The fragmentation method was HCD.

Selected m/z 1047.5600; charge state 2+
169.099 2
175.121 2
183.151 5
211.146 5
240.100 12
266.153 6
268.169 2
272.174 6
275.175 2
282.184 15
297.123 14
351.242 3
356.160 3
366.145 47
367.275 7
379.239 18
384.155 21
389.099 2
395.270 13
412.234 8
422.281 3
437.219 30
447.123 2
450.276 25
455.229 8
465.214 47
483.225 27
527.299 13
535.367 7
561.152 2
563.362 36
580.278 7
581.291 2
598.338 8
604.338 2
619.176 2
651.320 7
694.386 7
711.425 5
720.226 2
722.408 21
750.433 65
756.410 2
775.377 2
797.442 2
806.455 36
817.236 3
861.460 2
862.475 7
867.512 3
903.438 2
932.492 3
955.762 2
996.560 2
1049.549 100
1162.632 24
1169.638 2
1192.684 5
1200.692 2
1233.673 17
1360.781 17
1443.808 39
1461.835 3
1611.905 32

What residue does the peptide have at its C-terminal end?
Lysine, K.

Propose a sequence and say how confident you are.
[Gln->pyro-Glu]-QQGSVPAPLALPSDPQLHQK, 99%

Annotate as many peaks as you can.
169.099 [int PA] | 183.151 [int PL-CO] | 211.146 [int PL] | 240.100 [b2] | 266.153 [int PAP] | 268.169 [int VPA] | 275.175 [y2] | 282.184 [int APL] | 297.123 [b3] | 356.160 [a4] | 366.145 [b4-H2O] | 379.239 [int PAPL] | 384.155 [b4] | 395.270 [int PLAL] | 412.234 [y3] | 450.276 [int PAPLA] | 455.229 [a5] | 465.214 [b5-H2O] | 483.225 [b5] | 563.362 [int PAPLAL] | 580.278 [b6] | 651.320 [b7] | 722.408 [y13++] | 750.433 [y6] | 797.442 [y15-H2O++] | 806.455 [y15++] | 861.460 [b9] | 932.492 [b10] | 1049.549 [y9] | 1162.632 [y10] | 1233.673 [y11] | 1443.808 [y13] | 1611.905 [y15]

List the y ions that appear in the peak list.
y2, y3, y6, y9, y10, y11, y13 and y15.